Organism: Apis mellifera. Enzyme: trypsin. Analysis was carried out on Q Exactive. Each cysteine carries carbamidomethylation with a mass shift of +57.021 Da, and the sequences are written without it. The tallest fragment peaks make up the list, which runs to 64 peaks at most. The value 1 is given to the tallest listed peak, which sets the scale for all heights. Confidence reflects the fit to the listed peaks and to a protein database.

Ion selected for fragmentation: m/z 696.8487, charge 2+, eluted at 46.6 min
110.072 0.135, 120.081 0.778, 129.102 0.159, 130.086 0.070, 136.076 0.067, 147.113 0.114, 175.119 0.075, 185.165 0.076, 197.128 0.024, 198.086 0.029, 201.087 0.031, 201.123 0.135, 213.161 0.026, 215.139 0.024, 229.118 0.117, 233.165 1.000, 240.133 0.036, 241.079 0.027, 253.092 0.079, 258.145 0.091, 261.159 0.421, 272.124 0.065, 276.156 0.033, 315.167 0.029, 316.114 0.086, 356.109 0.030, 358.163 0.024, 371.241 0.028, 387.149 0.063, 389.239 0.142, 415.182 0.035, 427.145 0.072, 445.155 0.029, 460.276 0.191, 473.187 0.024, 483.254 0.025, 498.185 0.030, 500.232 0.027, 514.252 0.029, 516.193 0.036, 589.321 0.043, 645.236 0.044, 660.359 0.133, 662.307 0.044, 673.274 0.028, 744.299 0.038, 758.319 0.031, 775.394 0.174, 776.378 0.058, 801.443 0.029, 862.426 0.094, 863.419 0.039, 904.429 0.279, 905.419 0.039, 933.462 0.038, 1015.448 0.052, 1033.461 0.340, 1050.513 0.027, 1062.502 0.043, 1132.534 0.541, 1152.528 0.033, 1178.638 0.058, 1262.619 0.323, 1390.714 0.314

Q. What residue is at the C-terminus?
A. That is lysine (K).

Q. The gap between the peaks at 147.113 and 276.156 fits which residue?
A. The peaks are 129.043 apart, matching glutamate (E) with residue mass 129.043.

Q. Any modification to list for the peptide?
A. Negative.

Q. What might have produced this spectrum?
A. FIVEEDAEALEK
ID confidence: 99%

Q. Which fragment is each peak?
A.
* 120.081 = immonium F
* 129.102 = y1-H2O
* 130.086 = y1-NH3
* 147.113 = y1
* 185.165 = internal-IV-CO
* 201.087 = internal-AE
* 201.123 = internal-VE-CO
* 213.161 = internal-IV
* 229.118 = internal-VE
* 233.165 = a2
* 258.145 = y2-H2O
* 261.159 = b2
* 272.124 = internal-AEA
* 276.156 = y2
* 316.114 = internal-EDA
* 358.163 = internal-VEE
* 387.149 = internal-DAEA
* 389.239 = y3
* 445.155 = internal-EEDA
* 460.276 = y4
* 473.187 = internal-VEED
* 589.321 = y5
* 660.359 = y6
* 775.394 = y7
* 904.429 = y8
* 1015.448 = y9-H2O
* 1033.461 = y9
* 1132.534 = y10

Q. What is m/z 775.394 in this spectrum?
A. The peak at m/z 775.394 comes from y7, that is, the last 7 residues (DAEALEK), charge 1+.

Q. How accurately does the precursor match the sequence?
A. The calculated value is m/z 696.8483, and the resulting error is +0.6 ppm.